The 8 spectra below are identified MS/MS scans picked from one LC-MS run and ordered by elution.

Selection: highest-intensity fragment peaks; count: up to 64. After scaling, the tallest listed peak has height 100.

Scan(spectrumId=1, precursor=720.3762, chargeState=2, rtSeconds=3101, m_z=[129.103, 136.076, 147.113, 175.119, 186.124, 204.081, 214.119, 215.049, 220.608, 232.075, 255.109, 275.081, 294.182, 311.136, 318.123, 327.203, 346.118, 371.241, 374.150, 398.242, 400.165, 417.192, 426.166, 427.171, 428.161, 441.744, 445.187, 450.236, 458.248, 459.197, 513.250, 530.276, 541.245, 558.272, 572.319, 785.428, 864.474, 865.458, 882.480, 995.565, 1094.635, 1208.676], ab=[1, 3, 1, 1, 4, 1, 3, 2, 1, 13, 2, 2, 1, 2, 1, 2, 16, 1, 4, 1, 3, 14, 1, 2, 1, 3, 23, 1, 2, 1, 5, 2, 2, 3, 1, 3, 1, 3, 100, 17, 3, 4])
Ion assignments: y(1) +R (175.12) | y(3) +PV (371.24) | y(5) +NS (572.32) | y(8) +GGV (785.43) | y(9) +P (882.48) | y(9)^2 (441.74) | y(10) +I (995.57) | y(11) +V (1094.64) | y(12) +N (1208.68) | b(2) +AC[+57.0215] (232.08) | b(3) +N (346.12) | b(4) +V (445.19) | b(5) +I (558.27) | y(9)-H2O (864.47) | y(9)-NH3 (865.46) | b(4)-NH3 (428.16) | b(5)-NH3 (541.25) | a(2) (204.08) | a(3) (318.12) | a(4) (417.19) | a(5) (530.28) | internal NV-CO (186.12) | internal NV (214.12) | internal C[+57.0215]N (275.08) | internal NVI (327.20) | internal C[+57.0215]NV (374.15)
Suggested sequence: AC[+57.0215]NVIPGGVNSPVR (confident, 99%)
Mods: carbamidomethylation on C2
Molecular formula: C60H102N20O19S
Calculated monoisotopic mass: 1438.7351 Da
Bond coverage: 8 of 13
Precursor neutral mass: 1438.738 Da

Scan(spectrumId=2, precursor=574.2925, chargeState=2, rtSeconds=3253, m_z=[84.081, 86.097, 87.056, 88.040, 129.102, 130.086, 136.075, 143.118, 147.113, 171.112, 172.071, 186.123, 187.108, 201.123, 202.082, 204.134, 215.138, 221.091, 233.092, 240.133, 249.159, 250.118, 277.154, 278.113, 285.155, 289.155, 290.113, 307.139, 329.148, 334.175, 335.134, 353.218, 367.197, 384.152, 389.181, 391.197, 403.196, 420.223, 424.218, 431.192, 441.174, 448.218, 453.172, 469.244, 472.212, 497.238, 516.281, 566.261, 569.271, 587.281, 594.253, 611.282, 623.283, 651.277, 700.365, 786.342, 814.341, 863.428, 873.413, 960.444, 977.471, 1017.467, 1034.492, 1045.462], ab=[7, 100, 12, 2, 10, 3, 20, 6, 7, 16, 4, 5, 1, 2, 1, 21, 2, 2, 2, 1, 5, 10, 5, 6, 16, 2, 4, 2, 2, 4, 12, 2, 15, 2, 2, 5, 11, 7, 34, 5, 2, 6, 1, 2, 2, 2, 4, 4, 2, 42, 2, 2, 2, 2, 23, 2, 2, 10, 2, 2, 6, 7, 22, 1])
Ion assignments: y(1) +K (147.11) | y(2) +G (204.13) | y(3) +Y (367.20) | y(4) +G (424.22) | y(5) +Y (587.28) | y(6) +L (700.37) | y(7) +Y (863.43) | y(8) +N (977.47) | y(9) +G (1034.49) | b(2) +IG (171.11) | b(3) +N (285.16) | b(4) +Y (448.22) | y(1)-H2O (129.10) | y(1)-NH3 (130.09) | y(2)-H2O (186.12) | y(2)-NH3 (187.11) | y(8)-NH3 (960.44) | y(9)-NH3 (1017.47) | b(4)-NH3 (431.19) | a(2) (143.12) | a(4) (420.22) | internal GN (172.07) | internal YG (221.09) | internal YL-CO (249.16) | internal NY-CO (250.12) | internal YL (277.15) | internal NY (278.11) | internal LYG (334.18) | internal GNY (335.13) | internal YGY (384.15) | internal NYL (391.20) | internal YGYG (441.17) | internal YLYG (497.24) | immonium K-NH3 (84.08) | immonium L/I (86.10) | immonium N (87.06) | immonium Y (136.08)
Suggested sequence: IGNYLYGYGK (confident, 99%)
Mods: none
Molecular formula: C55H78N12O15
Calculated monoisotopic mass: 1146.5710 Da
Bond coverage: 9 of 9
Precursor neutral mass: 1146.570 Da

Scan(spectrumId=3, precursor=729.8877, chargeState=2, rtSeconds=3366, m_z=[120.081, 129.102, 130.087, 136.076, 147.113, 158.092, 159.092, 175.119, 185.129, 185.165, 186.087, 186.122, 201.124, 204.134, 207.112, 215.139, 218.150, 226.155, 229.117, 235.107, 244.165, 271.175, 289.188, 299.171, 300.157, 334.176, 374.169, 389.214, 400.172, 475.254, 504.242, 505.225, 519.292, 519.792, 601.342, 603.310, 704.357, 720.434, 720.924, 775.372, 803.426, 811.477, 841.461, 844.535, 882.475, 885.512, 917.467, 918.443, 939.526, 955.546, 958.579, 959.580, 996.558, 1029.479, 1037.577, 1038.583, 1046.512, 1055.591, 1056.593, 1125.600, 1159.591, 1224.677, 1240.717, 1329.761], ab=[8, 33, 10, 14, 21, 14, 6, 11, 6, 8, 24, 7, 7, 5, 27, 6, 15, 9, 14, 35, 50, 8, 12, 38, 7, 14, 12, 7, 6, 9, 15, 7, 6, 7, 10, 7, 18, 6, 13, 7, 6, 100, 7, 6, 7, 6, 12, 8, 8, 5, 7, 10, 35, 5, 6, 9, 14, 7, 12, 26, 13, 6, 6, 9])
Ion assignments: y(1) +R (175.12) | y(5) (601.34) | y(7) +PI (811.48) | y(9) +GQ (996.56) | y(10) +E (1125.60) | y(11) +V (1224.68) | b(2) +SF (235.11) | b(3) +V (334.18) | y(1)-NH3 (158.09) | a(2) (207.11) | immonium F (120.08)
Suggested sequence: SFVEGQPINVVNR (confident, 98%)
Mods: none
Molecular formula: C64H103N19O20
Calculated monoisotopic mass: 1457.7627 Da
Bond coverage: 6 of 12
Precursor neutral mass: 1457.761 Da
Likely also present: NALLENVTVDANGK, charge 2, m/z 729.38; its peaks: y(1) (147.11) | b(2) (186.09) | y(2) (204.13) | b(3) (299.17) | y(4) (389.21) | y(5) (504.24) | y(6) (603.31) | y(7) (704.36) | y(8) (803.43) | y(9) (917.47) | y(10) (1046.51) | y(11) (1159.59)

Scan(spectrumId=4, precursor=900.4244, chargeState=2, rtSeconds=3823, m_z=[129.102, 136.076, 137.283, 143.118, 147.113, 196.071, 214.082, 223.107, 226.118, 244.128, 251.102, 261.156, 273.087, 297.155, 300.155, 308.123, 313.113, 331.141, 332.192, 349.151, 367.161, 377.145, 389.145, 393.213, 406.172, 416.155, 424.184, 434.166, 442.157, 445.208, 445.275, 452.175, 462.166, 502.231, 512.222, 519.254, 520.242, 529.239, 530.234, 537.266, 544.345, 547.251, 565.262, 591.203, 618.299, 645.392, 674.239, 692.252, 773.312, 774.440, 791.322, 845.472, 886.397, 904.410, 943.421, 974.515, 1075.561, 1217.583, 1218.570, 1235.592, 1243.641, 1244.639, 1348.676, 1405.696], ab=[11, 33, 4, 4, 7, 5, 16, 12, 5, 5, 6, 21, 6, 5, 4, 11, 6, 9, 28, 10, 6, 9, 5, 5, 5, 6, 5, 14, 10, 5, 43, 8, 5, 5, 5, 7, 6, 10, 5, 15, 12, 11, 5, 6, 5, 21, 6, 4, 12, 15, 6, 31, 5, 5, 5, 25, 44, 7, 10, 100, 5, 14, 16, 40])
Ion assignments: y(1) +K (147.11) | y(2) +N (261.16) | y(3) +A (332.19) | y(4) +L (445.28) | y(5) +V (544.35) | y(6) +T (645.39) | y(7) +E (774.44) | y(8) +A (845.47) | y(9) +E (974.52) | y(10) +T (1075.56) | y(11) +C[+57.0215] (1235.59) | y(11)^2 (618.30) | y(12) +I (1348.68) | y(13) +G (1405.70) | b(5) (452.18) | b(6) +I (565.26) | y(1)-H2O (129.10) | y(2)-NH3 (244.13) | y(11)-H2O (1217.58) | y(11)-NH3 (1218.57) | b(3)-H2O (214.08) | b(4)-H2O (377.15) | b(5)-H2O (434.17) | b(6)-H2O (547.25) | a(5) (424.18) | a(6) (537.27) | internal SY-CO (223.11) | internal SY (251.10) | internal SYG (308.12) | internal GIC[+57.0215] (331.14) | internal C[+57.0215]TEA (462.17) | immonium Y (136.08)
Suggested sequence: GSSYGIC[+57.0215]TEAETVLANK (confident, 99%)
Mods: carbamidomethylation on C7
Molecular formula: C75H122N20O29S
Calculated monoisotopic mass: 1798.8407 Da
Bond coverage: 13 of 16
Precursor neutral mass: 1798.834 Da

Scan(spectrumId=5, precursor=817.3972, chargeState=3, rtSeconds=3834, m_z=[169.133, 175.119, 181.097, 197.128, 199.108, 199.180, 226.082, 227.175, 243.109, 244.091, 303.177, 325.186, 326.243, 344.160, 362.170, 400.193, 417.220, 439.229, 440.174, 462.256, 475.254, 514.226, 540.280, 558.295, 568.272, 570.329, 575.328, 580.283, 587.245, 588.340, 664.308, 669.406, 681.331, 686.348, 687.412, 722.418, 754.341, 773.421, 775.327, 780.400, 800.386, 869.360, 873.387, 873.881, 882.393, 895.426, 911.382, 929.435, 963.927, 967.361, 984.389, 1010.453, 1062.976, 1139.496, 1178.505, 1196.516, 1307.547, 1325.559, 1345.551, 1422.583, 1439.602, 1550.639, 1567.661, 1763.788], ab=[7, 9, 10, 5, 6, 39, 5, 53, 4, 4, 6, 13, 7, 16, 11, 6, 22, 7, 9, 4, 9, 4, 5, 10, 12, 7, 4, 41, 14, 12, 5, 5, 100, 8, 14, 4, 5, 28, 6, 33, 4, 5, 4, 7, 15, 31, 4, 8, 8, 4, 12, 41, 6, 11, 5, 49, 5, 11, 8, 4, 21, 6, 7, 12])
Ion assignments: y(1) +R (175.12) | y(2) +Q (303.18) | y(3) +N (417.22) | y(4) +Y (580.28) | y(5) +T (681.33) | y(6) +V (780.40) | y(7) +D (895.43) | y(8) +D (1010.45) | y(9) +E (1139.50) | y(10) +G (1196.52) | y(11) +E (1325.56) | y(12) +N (1439.60) | y(13) +Q (1567.66) | y(15) +PV (1763.79) | y(15)^2 (882.39) | y(16)^2 +Y (963.93) | y(18)^2 +PT (1062.98) | b(2) +LL (227.18) | b(3) +V (326.24) | b(6) +PTY (687.41) | y(3)-NH3 (400.19) | y(5)-NH3 (664.31) | y(10)-H2O (1178.51) | y(11)-H2O (1307.55) | y(12)-NH3 (1422.58) | y(13)-NH3 (1550.64) | y(13)-H2O^2 (775.33) | y(15)-H2O^2 (873.39) | y(15)-NH3^2 (873.88) | a(2) (199.18) | internal VP-CO (169.13) | internal PT-H2O (181.10) | internal VP (197.13) | internal PT (199.11) | internal NE-H2O (226.08) | internal QN (243.11) | internal NE (244.09) | internal PVQ (325.19) | internal PTY-H2O (344.16) | internal PTY (362.17) | internal PVQN (439.23) | internal PTYPV (558.30) | internal PVQNE (568.27) | internal PTYPVQ (686.35)
Suggested sequence: LLVPTYPVQNEGEDDVTYNQR (confident, 99%)
Mods: none
Molecular formula: C107H164N28O38
Calculated monoisotopic mass: 2449.1761 Da
Bond coverage: 17 of 20
Precursor neutral mass: 2449.170 Da

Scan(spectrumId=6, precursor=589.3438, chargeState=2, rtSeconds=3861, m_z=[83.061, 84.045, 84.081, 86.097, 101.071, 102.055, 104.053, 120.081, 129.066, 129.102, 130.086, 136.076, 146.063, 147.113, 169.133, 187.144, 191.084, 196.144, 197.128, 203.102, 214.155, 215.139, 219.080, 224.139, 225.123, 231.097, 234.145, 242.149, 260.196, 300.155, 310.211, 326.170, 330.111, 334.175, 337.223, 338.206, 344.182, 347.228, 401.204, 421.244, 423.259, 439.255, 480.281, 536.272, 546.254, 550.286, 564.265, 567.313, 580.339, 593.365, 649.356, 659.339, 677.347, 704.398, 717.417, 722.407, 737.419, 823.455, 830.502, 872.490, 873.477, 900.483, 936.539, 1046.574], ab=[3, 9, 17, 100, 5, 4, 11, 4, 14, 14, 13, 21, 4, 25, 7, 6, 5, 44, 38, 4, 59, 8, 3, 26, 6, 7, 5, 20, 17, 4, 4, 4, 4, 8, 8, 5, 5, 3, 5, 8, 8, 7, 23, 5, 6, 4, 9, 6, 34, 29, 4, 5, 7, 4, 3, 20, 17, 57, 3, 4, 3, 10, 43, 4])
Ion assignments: y(1) +K (147.11) | y(2) +I (260.20) | y(3) +Y (423.26) | y(4) +G (480.28) | y(5) +L (593.37) | y(6) +E (722.41) | y(7) +T (823.46) | y(8) +I (936.54) | b(2) +QI (242.15) | y(1)-H2O (129.10) | y(1)-NH3 (130.09) | y(6)-H2O (704.40) | b(2)-H2O (224.14) | b(2)-NH3 (225.12) | b(3)-H2O (337.22) | b(3)-NH3 (338.21) | b(4)-NH3 (439.26) | b(5)-H2O (567.31) | b(7)-H2O (737.42) | b(8)-H2O (900.48) | a(1) (101.07) | a(2) (214.16) | precursor-H2O^2 (580.34) | internal IT-CO (187.14) | internal IT-H2O (197.13) | internal TE-CO (203.10) | internal IT (215.14) | internal TE (231.10) | internal ELG (300.16) | internal ITE-H2O (326.17) | internal LGY (334.18) | internal ITE (344.18) | internal TELG (401.20) | immonium E-H2O (84.05) | immonium K-NH3 (84.08) | immonium L/I (86.10) | immonium E (102.06) | immonium Y (136.08)
Suggested sequence: QIITELGYIK (confident, 99%)
Mods: none
Molecular formula: C55H92N12O16
Calculated monoisotopic mass: 1176.6754 Da
Bond coverage: 8 of 9
Precursor neutral mass: 1176.673 Da
Likely also present: MSELQEIISK, charge 2, m/z 589.31; its peaks: b(2) (219.08) | y(2) (234.15) | y(3) (347.23) | y(6) (717.42) | y(7) (830.50) | y(9) (1046.57)

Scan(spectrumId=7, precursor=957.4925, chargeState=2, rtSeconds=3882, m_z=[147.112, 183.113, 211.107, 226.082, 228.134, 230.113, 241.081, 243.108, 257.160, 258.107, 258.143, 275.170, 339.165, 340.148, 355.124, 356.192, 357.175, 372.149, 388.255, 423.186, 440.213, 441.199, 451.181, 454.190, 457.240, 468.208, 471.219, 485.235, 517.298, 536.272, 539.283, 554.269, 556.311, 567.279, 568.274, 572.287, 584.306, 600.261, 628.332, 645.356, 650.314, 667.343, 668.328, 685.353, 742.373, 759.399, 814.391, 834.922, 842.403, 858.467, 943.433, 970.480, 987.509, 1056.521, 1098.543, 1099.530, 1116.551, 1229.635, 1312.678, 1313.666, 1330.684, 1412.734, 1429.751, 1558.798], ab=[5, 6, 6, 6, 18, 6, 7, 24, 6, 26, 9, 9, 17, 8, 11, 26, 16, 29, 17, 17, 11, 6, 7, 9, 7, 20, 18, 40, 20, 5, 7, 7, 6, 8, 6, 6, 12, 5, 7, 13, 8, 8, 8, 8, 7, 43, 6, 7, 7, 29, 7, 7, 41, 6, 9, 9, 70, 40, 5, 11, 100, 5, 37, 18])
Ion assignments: y(1) +K (147.11) | y(2) +Q (275.17) | y(3) +L (388.26) | y(4) +E (517.30) | y(5) +Q (645.36) | y(6) +N (759.40) | y(7) +V (858.47) | y(8) +E (987.51) | y(9) +E (1116.55) | y(10) +L (1229.64) | y(11) +T (1330.68) | y(12) +V (1429.75) | y(13) +E (1558.80) | b(2) +LN (228.13) | b(3) +Q (356.19) | b(4) +E (485.24) | b(5) +V (584.31) | b(6) +T (685.35) | b(9) +LEE (1056.52) | y(2)-H2O (257.16) | y(2)-NH3 (258.14) | y(5)-NH3 (628.33) | y(6)-NH3 (742.37) | y(8)-NH3 (970.48) | y(9)-H2O (1098.54) | y(9)-NH3 (1099.53) | y(11)-H2O (1312.68) | y(11)-NH3 (1313.67) | y(12)-NH3 (1412.73) | y(14)-H2O^2 (834.92) | b(2)-NH3 (211.11) | b(3)-NH3 (339.17) | b(4)-NH3 (468.21) | b(5)-NH3 (567.28) | b(6)-H2O (667.34) | b(6)-NH3 (668.33) | a(4) (457.24) | a(5) (556.31) | internal QE-CO (230.11) | internal NQ (243.11) | internal QE (258.11) | internal QEV (357.18) | internal NQE (372.15) | internal NQEV (471.22)
Suggested sequence: LNQEVTLEEVNQELQK (confident, 99%)
Mods: none
Molecular formula: C81H136N22O31
Calculated monoisotopic mass: 1912.9742 Da
Bond coverage: 14 of 15
Precursor neutral mass: 1912.970 Da

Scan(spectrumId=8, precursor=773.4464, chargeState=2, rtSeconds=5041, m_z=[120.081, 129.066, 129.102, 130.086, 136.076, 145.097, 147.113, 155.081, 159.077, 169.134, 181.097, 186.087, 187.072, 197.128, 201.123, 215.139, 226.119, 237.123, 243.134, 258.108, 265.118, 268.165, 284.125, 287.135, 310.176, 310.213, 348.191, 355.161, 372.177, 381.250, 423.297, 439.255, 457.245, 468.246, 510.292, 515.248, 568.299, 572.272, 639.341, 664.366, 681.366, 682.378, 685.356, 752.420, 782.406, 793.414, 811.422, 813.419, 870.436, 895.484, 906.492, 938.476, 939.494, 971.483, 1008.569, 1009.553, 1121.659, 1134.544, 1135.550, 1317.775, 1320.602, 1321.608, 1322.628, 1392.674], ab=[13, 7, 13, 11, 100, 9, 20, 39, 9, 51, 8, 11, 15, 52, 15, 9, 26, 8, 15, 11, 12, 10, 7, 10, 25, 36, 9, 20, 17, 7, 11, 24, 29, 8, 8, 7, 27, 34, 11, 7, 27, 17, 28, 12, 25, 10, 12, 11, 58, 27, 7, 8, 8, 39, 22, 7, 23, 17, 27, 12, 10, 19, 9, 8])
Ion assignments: y(1) +K (147.11) | y(4) +GSG (348.19) | y(7) +GYL (681.37) | y(8) +T (782.41) | y(9) +L (895.48) | y(10) +L (1008.57) | y(11) +L (1121.66) | y(13) +PV (1317.78) | y(1)-H2O (129.10) | y(1)-NH3 (130.09) | a(2) (201.12) | internal PVL (310.21) | internal PVLL (423.30) | immonium Y (136.08)
Suggested sequence: EVPVLLLTGYLGSGK (confident, 98%)
Mods: none
Molecular formula: C72H120N16O21
Calculated monoisotopic mass: 1544.8814 Da
Bond coverage: 8 of 14
Precursor neutral mass: 1544.878 Da
Likely also present: ATAPVLEELAGEYTGQIDFYK, charge 3, m/z 772.39; its peaks: y(2) (310.18) | y(3) (457.25) | y(4) (572.27) | b(7) (682.38) | y(5) (685.36) | b(8) (811.42) | y(6) (813.42) | y(7) (870.44) | y(8) (971.48) | y(9) (1134.54) | y(11) (1320.60)

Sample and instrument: Taxon: Segatella baroniae B14. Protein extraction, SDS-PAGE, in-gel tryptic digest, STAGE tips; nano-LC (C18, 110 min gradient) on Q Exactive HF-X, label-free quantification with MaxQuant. Sample details: strain: B14; material: cells; medium: M2-B. Proteolytic enzyme: trypsin. How were the ions fragmented? By HCD.